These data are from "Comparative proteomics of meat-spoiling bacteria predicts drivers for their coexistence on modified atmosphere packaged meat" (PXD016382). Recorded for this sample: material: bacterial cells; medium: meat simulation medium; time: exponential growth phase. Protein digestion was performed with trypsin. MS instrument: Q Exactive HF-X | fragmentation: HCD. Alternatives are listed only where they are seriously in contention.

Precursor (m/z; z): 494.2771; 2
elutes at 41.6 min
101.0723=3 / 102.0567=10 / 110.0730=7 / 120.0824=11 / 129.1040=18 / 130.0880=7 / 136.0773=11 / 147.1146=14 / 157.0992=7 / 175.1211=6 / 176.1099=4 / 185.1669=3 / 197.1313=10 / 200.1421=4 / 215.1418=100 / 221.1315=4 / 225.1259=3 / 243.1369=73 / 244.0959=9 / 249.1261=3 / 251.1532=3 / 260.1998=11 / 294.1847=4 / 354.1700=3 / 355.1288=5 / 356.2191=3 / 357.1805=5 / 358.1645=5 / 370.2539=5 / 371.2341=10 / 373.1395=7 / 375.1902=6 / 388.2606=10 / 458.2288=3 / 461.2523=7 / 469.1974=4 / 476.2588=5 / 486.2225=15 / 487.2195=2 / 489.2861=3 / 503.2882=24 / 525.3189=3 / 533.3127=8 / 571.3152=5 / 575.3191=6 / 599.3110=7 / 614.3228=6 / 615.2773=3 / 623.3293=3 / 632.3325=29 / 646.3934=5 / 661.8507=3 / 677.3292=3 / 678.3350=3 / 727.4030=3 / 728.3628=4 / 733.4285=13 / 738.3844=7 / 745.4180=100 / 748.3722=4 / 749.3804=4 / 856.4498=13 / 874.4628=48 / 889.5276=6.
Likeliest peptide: IELEDQLK
Confidence in the match: near certain, 99%
Elemental formula: C43H74N10O16
Backbone bonds with an ion: 7 of 7
Source protein: Peptide chain release factor 1 (prfA, A0AB35G212)
Observed mass: 986.540 Da
Stretches of unproven order: none
What each peak is: y1 147.1146, y2 260.1998, y3 388.2606, y4 503.2882, y5 632.3325, y6 745.4180, y7 874.4628, b2 243.1369, b3 356.2191, y1-H2O 129.1040, y1-NH3 130.0880, y3-NH3 371.2341, y5-H2O 614.3228, y6-H2O 727.4030, y7-H2O 856.4498, b2-H2O 225.1259, a2 215.1418, int DQ 244.0959, int EDQ-H2O 355.1288, int DQL 357.1805, int LED 358.1645, int EDQ 373.1395, int LEDQ 486.2225, imm Q 101.0723, imm E 102.0567